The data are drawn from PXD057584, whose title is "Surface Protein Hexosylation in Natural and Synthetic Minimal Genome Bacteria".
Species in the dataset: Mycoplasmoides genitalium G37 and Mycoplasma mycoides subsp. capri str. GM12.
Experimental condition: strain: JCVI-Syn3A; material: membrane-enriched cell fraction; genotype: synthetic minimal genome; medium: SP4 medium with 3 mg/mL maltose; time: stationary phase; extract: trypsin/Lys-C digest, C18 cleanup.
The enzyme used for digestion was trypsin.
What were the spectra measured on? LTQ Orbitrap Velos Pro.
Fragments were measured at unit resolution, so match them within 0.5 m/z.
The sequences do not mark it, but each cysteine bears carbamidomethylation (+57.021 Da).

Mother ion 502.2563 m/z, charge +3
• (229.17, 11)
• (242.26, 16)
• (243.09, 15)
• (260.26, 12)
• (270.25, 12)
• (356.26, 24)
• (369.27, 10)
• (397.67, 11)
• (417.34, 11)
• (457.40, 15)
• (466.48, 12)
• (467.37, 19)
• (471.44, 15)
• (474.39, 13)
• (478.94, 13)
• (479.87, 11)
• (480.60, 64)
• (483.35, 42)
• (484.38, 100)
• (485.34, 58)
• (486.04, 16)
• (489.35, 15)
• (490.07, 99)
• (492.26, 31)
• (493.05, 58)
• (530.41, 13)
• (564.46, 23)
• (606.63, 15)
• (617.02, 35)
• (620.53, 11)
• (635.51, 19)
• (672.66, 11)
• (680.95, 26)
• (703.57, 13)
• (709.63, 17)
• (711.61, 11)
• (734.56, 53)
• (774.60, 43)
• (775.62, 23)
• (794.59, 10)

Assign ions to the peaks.
356.26 -> y6(2+), 369.27 -> b4-NH3, 397.67 -> b8(2+), 471.44 -> b9(2+), 493.05 -> y4, 564.46 -> y5, 606.63 -> b12(2+), 617.02 -> y11(2+), 680.95 -> y12(2+), 709.63 -> y13(2+)

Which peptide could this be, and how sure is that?
SGQLHAEAFAQAFK (99%)

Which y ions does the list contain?
y4, y5, y6, y11, y12 and y13.

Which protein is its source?
Asparagine--tRNA ligase (asnS, Q6MUF2, Mycoplasma mycoides), residues 193 to 206.